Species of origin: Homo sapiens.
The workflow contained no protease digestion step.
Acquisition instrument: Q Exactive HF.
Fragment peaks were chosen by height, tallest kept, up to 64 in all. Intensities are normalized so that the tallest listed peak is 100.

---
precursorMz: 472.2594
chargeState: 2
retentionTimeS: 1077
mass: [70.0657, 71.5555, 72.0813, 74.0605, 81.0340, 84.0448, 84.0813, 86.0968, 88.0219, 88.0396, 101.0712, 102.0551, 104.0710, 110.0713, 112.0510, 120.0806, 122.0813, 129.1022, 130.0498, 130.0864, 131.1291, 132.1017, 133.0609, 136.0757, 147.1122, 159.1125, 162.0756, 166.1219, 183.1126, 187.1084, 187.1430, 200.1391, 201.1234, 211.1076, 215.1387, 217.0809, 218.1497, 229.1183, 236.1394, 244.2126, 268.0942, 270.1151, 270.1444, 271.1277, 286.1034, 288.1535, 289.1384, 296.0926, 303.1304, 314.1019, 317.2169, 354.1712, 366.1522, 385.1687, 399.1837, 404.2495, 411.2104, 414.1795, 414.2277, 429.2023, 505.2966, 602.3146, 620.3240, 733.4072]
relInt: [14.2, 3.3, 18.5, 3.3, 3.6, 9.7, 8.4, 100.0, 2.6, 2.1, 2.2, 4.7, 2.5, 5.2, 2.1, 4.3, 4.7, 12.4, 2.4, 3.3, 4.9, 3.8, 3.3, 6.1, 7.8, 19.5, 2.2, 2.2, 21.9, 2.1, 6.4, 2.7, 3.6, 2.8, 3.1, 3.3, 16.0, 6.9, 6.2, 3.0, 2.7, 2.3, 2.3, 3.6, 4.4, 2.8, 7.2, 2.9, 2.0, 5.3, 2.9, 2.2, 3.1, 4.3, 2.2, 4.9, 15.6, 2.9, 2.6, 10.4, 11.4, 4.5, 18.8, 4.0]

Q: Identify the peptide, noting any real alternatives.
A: [Gln->pyro-Glu]-QVLDTSVAK (prob. 0.99)

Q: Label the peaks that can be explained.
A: 147.1122 is y1, 218.1497 is y2, 317.2169 is y3, 404.2495 is y4, 505.2966 is y5, 620.3240 is y6, 733.4072 is y7, 211.1076 is b2, 129.1022 is y1-H2O, 130.0864 is y1-NH3, 200.1391 is y2-H2O, 201.1234 is y2-NH3, 602.3146 is y6-H2O, 84.0448 is a1, 183.1126 is a2, 159.1125 is int(SV-CO), 187.1084 is int(SV), 217.0809 is int(DT), 229.1183 is int(LD), 270.1444 is int(TSV-H2O), 288.1535 is int(TSV), 72.0813 is imm. V, 74.0605 is imm. T, 84.0813 is imm. K-NH3, 86.0968 is imm. L/I, 88.0396 is imm. D, 101.0712 is imm. Q

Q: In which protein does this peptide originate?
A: Retroelement silencing factor 1 (RESF1, Q9HCM1), residues 382 to 390.

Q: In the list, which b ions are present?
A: b2.

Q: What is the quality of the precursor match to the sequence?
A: Against the calculated m/z of 472.2584, the error is +2.2 ppm.